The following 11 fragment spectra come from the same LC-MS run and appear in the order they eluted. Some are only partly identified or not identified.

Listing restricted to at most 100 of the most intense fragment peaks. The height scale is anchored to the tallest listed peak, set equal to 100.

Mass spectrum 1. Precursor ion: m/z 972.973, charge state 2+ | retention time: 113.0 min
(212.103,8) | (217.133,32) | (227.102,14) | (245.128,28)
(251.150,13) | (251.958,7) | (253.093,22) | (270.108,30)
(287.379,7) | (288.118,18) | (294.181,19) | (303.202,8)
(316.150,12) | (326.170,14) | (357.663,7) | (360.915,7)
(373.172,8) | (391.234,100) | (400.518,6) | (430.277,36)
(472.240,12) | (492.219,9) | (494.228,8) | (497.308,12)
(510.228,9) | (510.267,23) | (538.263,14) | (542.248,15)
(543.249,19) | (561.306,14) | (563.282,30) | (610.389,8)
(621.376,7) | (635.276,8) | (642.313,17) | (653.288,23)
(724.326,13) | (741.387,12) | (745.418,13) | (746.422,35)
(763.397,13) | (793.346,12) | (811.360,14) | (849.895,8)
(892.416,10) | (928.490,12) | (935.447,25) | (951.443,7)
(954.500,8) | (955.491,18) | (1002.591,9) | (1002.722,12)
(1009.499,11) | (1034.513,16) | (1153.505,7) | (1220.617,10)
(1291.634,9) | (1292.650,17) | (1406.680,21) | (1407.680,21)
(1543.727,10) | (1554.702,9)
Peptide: GTELHDASVVGDTVGDPFK at M+1
Posterior probability: 99%
Lower-ranked matches: none close
Annotated peaks: 294.181 (y2), 391.234 (y3), 563.282 (y5), 763.397 (y7), 935.447 (y9), 1034.513 (y10), 1220.617 (y12), 1406.680 (y14), 1543.727 (y15), 288.118 (b3), 538.263 (b5), 653.288 (b6), 724.326 (b7), 811.360 (b8), 1009.499 (b10), 270.108 (b3-H2O), 635.276 (b6-H2O), 793.346 (b8-H2O), 892.416 (b9-H2O), 510.267 (a5), 217.133 (int. PF-CO), 245.128 (int. PF), 251.150 (int. LH), 253.093 (int. HD), 316.150 (int. DTV), 373.172 (int. DASV), 1407.680 (y14+i)

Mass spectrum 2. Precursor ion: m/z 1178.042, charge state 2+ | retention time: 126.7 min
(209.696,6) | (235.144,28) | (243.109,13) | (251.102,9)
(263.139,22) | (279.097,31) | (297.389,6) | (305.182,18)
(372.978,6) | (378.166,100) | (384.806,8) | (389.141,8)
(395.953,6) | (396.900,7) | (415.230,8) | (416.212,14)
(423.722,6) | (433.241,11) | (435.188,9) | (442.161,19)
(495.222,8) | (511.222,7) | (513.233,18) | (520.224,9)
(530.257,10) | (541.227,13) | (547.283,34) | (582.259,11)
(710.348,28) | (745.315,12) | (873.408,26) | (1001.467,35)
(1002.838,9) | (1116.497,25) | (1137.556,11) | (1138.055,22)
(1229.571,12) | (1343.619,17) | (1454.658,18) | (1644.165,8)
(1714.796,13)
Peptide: VYDYVGWQNIDGAYYNQTGK at M+1
Posterior probability: 99%
Lower-ranked matches: none close
Annotated peaks: 305.182 (y3), 433.241 (y4), 547.283 (y5), 710.348 (y6), 873.408 (y7), 1001.467 (y9), 1116.497 (y10), 1229.571 (y11), 1343.619 (y12), 1714.796 (y15), 263.139 (b2), 378.166 (b3), 541.227 (b4), 415.230 (y4-H2O), 416.212 (y4-NH3), 530.257 (y5-NH3), 1454.658 (y13-NH3), 235.144 (a2), 513.233 (a4), 243.109 (int. QN), 251.102 (int. YD-CO), 279.097 (int. YD), 435.188 (int. DYVG), 442.161 (int. YDY)

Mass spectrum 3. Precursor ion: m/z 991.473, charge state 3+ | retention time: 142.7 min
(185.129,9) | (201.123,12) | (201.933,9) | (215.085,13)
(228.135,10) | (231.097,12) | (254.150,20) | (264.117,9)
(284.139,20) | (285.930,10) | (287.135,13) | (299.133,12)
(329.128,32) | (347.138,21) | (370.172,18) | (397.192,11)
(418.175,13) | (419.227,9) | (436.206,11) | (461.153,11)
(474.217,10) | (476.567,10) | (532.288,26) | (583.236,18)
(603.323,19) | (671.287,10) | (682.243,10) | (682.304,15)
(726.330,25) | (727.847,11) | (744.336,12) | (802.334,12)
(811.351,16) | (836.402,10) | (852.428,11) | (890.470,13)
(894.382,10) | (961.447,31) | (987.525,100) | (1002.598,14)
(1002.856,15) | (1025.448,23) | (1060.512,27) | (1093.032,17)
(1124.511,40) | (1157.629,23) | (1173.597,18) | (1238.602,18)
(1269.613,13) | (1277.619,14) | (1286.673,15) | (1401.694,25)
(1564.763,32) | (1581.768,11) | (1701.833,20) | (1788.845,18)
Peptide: MTNAPSNAPWLSHYDEGIPSSLAPYPR at M+1
Posterior probability: 99%
Lower-ranked matches: none close
Annotated peaks: 532.288 (y4), 603.323 (y5), 890.470 (y8), 987.525 (y9), 1157.629 (y11), 1286.673 (y12), 1401.694 (y13), 1564.763 (y14), 1701.833 (y15), 1788.845 (y16), 1093.032 (y19^2), 1277.619 (y23^2), 347.138 (b3), 418.175 (b4), 215.085 (b2-H2O), 329.128 (b3-H2O), 185.129 (int. LA), 201.123 (int. LS), 284.139 (int. PW), 287.135 (int. TNA), 299.133 (int. PSN), 370.172 (int. NAPS)

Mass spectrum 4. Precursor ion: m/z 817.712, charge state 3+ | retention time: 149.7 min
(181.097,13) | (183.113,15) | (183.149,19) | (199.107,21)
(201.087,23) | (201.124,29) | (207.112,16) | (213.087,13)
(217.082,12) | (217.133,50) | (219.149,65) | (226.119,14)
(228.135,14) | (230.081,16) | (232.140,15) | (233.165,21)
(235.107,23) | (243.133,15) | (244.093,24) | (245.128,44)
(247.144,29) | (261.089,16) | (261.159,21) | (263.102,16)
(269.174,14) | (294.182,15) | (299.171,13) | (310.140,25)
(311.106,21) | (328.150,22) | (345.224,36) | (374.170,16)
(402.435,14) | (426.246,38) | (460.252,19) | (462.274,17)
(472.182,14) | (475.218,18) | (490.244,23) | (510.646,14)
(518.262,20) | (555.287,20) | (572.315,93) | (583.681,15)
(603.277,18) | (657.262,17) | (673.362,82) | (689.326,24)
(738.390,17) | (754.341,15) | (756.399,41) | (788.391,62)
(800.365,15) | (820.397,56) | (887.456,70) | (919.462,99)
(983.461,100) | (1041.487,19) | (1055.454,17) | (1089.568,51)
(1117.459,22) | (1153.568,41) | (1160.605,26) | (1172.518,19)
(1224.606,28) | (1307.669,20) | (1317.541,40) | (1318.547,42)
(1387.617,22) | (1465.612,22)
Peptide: AEMELSHAGEFDFVVVNDDLGR at M+1
Posterior probability: 90%
Lower-ranked matches: none close
Annotated peaks: 232.140 (y2), 345.224 (y3), 460.252 (y4), 689.326 (y6), 788.391 (y7), 887.456 (y8), 201.087 (b2), 1055.454 (b10), 1317.541 (b12), 1318.547 (b12+i)

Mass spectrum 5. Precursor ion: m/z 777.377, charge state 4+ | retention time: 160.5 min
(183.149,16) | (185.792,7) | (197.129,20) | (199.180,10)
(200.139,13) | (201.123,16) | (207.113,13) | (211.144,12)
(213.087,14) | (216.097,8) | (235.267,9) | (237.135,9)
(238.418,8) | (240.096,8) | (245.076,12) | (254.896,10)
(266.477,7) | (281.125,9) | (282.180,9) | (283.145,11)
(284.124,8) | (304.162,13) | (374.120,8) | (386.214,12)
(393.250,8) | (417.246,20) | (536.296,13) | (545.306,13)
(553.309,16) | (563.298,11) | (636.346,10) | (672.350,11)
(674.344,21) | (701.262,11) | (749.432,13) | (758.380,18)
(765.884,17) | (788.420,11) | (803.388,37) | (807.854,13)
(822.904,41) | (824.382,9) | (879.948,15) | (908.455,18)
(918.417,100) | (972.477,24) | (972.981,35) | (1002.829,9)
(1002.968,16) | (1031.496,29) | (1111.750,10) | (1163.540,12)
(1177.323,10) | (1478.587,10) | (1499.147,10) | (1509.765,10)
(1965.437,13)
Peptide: KAVIEAVFGGEHYENIGEMLDEEQIER at M+1
Posterior probability: 90%
Lower-ranked matches: none close
Annotated peaks: 304.162 (y2), 417.246 (y3), 545.306 (y4), 674.344 (y5), 803.388 (y6), 918.417 (y7), 1031.496 (y8), 200.139 (b2), 765.884 (b14^2), 822.904 (b15^2), 972.477 (b18^2), 282.180 (b3-NH3), 245.076 (int. DE), 374.120 (int. DEE), 972.981 (b18^2+i)

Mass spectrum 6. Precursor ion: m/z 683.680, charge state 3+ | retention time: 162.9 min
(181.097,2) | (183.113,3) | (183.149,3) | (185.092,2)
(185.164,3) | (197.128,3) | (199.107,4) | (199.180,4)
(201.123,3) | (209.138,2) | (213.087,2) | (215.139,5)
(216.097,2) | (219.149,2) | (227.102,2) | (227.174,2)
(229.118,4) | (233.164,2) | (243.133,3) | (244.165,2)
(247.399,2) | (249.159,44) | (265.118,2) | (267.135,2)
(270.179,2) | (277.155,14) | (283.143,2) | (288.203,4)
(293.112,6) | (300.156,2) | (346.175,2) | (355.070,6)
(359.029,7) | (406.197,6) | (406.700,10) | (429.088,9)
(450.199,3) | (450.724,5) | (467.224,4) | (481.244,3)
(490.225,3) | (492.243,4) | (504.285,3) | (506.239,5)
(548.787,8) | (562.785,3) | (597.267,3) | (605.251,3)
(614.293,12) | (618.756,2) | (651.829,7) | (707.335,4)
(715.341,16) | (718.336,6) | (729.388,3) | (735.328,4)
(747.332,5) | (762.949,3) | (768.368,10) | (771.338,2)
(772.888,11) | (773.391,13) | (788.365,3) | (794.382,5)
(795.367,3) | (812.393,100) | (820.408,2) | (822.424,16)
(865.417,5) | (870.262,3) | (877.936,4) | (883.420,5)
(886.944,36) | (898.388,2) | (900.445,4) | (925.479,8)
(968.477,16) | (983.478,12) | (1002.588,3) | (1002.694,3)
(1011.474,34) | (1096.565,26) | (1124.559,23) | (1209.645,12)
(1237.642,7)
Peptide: LYEVLENQIIPTFYER plus a sodium ion in place of a proton (+21.982 Da), site not determined
Posterior probability: 90%
Lower-ranked matches: none close
Annotated peaks: 467.224 (y3), 614.293 (y4), 715.341 (y5), 812.393 (y6), 406.700 (y6^2), 925.479 (y7), 772.888 (y12^2), 822.424 (y13^2), 886.944 (y14^2), 968.477 (y15^2), 277.155 (b2), 406.197 (b3), 883.420 (b7), 1011.474 (b8), 1124.559 (b9), 1237.642 (b10), 450.199 (y3-NH3), 597.267 (y4-NH3), 794.382 (y6-H2O), 795.367 (y6-NH3), 707.335 (y11-H2O^2), 877.936 (y14-H2O^2), 249.159 (a2), 983.478 (a8), 1096.565 (a9), 1209.645 (a10), 181.097 (int. PT-H2O), 199.107 (int. PT), 199.180 (int. II-CO), 201.123 (int. EV-CO), 227.174 (int. II), 229.118 (int. EV), 265.118 (int. LE[+21.9819]), 293.112 (int. YE), 346.175 (int. PTF), 773.391 (y12^2+i)

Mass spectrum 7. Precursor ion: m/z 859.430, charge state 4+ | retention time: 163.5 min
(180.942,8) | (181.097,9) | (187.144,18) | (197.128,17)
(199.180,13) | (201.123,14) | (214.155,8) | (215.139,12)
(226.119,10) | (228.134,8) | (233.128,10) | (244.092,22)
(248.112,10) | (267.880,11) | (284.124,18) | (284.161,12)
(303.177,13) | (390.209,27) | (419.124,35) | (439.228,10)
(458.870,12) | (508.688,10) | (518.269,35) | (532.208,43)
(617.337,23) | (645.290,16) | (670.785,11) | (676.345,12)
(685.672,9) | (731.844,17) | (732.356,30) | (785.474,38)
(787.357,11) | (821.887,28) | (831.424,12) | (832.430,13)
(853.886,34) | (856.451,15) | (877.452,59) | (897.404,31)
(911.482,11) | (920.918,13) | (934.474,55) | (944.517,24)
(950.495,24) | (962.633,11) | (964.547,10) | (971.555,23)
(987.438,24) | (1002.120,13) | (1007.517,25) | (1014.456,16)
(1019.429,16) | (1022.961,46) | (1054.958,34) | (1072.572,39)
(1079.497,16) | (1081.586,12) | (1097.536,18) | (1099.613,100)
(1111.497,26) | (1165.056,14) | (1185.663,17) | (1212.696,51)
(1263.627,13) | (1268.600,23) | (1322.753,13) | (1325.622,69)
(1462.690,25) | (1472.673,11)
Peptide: KLISTLEWAGIIADESPM[+15.9949]HGGNYGPYVQSQR at M+1
Posterior probability: 95%
Lower-ranked matches: none close
Annotated peaks: 303.177 (y2), 390.209 (y3), 518.269 (y4), 617.337 (y5), 877.452 (y7), 439.228 (y7^2), 934.474 (y8), 1097.536 (y9), 1268.600 (y11), 1325.622 (y12), 1462.690 (y13), 731.844 (y13^2), 853.886 (y15^2), 897.404 (y16^2), 1019.429 (y18^2), 1054.958 (y19^2), 1111.497 (y20^2), 785.474 (b7), 971.555 (b8), 1099.613 (b10), 1212.696 (b11), 821.887 (y15-CH4SO^2), 987.438 (y18-CH4SO^2), 1022.961 (y19-CH4SO^2), 1079.497 (y20-CH4SO^2), 187.144 (int. TL-CO), 197.128 (int. TL-H2O), 201.123 (int. IS), 215.139 (int. TL), 228.134 (int. VQ)

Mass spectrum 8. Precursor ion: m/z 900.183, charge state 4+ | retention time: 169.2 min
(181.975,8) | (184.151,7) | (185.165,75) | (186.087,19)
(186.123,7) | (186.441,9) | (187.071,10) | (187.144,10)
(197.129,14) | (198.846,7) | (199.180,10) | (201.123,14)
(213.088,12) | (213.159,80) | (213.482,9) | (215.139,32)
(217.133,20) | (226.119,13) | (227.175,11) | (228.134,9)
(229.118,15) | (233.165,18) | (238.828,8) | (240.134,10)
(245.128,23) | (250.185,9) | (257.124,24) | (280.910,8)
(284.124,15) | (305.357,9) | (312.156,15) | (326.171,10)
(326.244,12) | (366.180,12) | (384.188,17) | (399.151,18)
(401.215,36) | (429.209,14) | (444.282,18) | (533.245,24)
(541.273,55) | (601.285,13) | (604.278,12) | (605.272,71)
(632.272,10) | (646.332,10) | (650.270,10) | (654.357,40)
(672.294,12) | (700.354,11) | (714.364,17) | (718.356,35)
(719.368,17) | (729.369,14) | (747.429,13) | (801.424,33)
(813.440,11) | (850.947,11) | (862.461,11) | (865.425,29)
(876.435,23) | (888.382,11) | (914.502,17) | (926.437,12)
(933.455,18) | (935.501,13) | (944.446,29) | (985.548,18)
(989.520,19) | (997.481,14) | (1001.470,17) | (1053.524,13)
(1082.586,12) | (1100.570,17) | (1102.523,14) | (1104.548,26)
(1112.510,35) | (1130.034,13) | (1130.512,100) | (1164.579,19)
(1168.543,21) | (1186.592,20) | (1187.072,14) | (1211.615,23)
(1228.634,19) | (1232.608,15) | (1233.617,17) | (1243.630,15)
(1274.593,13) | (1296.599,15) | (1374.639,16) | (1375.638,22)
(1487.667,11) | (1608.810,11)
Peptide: EIGFREPDGEPFMVELTGDGKQDALFLGM[+15.9949]PER at M+1
Posterior probability: 90%
Lower-ranked matches: none close
Annotated peaks: 401.215 (y3), 605.272 (y5), 718.356 (y6), 865.425 (y7), 1164.579 (y10), 944.446 (b8), 1001.470 (b9), 1130.512 (b10), 1374.639 (b12), 1274.593 (b23^2), 384.188 (y3-NH3), 541.273 (y5-CH4SO), 654.357 (y6-CH4SO), 801.424 (y7-CH4SO), 985.548 (y9-CH4SO), 1100.570 (y10-CH4SO), 1228.634 (y11-CH4SO), 1375.638 (y25-H2O^2), 429.209 (b4-H2O), 714.364 (b6-H2O), 926.437 (b8-H2O), 1112.510 (b10-H2O), 1487.667 (b13-H2O), 215.139 (a2), 1102.523 (a10), 284.124 (int. GEP), 399.151 (int. EPDG), 604.278 (int. PFMVE)

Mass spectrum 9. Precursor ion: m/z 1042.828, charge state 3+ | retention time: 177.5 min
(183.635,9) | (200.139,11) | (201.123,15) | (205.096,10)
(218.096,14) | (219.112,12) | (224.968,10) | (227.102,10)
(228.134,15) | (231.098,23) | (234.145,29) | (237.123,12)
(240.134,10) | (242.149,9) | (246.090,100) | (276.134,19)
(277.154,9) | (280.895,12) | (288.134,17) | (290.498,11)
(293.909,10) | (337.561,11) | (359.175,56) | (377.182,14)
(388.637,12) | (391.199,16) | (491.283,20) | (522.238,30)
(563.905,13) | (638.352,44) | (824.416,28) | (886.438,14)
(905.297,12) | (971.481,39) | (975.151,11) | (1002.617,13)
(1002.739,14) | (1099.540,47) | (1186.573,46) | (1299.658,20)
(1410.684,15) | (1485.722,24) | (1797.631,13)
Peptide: MNIYIGNLDYNVTEADLSGAFGEFGTVSK at M+1
Posterior probability: 60%
Lower-ranked matches: MNIYIGNLDYN[+0.9840]VTEADLSGAFGEFGTVSK (prob. 15%); MNIYIGN[+0.9840]LDYNVTEADLSGAFGEFGTVSK (prob. 15%)
Annotated peaks (best match): 234.145 (y2), 491.283 (y5), 638.352 (y6), 824.416 (y8), 971.481 (y9), 1099.540 (y11), 1186.573 (y12), 1299.658 (y13), 1485.722 (y15), 246.090 (b2), 359.175 (b3), 522.238 (b4), 1410.684 (b12), 218.096 (a2), 200.139 (int. NI-CO), 201.123 (int. VT), 205.096 (int. FG), 219.112 (int. AF), 228.134 (int. NI), 231.098 (int. TE), 276.134 (int. GAF), 277.154 (int. IY), 377.182 (int. YNV), 391.199 (int. NIY)

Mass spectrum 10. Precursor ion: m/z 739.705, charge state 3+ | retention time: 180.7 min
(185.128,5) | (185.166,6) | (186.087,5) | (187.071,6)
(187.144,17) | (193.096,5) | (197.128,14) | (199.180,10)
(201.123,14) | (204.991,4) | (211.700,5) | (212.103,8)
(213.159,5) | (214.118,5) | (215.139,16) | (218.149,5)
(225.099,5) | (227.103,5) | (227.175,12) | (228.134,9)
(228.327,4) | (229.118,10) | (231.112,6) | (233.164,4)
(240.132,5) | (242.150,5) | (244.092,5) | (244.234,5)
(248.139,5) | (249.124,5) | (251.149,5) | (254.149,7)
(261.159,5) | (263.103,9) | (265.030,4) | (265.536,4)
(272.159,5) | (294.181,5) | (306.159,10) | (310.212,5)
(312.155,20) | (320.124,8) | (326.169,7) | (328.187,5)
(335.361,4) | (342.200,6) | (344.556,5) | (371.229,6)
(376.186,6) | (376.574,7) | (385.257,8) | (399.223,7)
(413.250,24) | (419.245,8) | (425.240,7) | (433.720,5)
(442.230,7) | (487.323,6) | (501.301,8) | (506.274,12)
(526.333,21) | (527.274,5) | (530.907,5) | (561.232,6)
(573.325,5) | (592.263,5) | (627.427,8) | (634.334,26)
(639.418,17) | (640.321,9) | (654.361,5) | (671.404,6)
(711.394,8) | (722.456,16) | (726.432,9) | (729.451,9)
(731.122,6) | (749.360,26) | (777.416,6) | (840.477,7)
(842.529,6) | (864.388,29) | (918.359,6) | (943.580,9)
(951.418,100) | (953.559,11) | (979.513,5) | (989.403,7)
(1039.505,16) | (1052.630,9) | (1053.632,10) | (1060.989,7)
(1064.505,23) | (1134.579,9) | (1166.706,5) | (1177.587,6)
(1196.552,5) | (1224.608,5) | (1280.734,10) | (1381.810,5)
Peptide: LTGSTLGFFDLISDDQSIMR at M+1
Posterior probability: 99%
Lower-ranked matches: none close
Annotated peaks: 306.159 (y2), 419.245 (y3), 506.274 (y4), 634.334 (y5), 749.360 (y6), 864.388 (y7), 951.418 (y8), 1064.505 (y9), 1177.587 (y10), 215.139 (b2), 272.159 (b3), 573.325 (b6), 777.416 (b8), 1039.505 (b10), 197.128 (b2-H2O), 254.149 (b3-H2O), 442.230 (b5-H2O), 1134.579 (b11-H2O), 187.144 (a2), 342.200 (int. DLI), 376.186 (int. FDL)

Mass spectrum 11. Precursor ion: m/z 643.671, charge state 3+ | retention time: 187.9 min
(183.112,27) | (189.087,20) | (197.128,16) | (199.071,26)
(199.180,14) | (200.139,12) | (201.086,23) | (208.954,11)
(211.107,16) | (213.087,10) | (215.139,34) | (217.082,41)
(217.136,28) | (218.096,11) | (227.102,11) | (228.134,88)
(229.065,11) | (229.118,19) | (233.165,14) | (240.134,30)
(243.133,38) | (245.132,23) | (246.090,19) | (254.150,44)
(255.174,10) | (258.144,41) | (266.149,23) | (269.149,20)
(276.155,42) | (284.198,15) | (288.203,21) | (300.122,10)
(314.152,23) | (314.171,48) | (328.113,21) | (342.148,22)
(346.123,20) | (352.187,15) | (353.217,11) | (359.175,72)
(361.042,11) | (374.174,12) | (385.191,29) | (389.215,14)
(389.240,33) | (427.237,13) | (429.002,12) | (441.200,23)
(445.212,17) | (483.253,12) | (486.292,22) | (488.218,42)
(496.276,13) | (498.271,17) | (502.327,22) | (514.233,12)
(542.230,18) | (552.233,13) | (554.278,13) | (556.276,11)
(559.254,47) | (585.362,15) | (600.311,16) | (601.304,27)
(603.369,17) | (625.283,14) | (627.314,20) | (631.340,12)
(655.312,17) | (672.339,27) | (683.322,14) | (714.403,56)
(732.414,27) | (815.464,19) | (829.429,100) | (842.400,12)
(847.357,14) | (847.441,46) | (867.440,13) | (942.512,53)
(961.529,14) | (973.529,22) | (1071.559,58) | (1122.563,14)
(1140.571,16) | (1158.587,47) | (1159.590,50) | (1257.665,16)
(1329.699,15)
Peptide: no reliable match

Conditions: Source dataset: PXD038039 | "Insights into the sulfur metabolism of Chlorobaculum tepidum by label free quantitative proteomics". The sample was prepared from Chlorobaculum tepidum TLS. The sample: material: whole cell lysate; time: 20 hours post incubation. Protein cleavage by trypsin. The fragmentation method was HCD.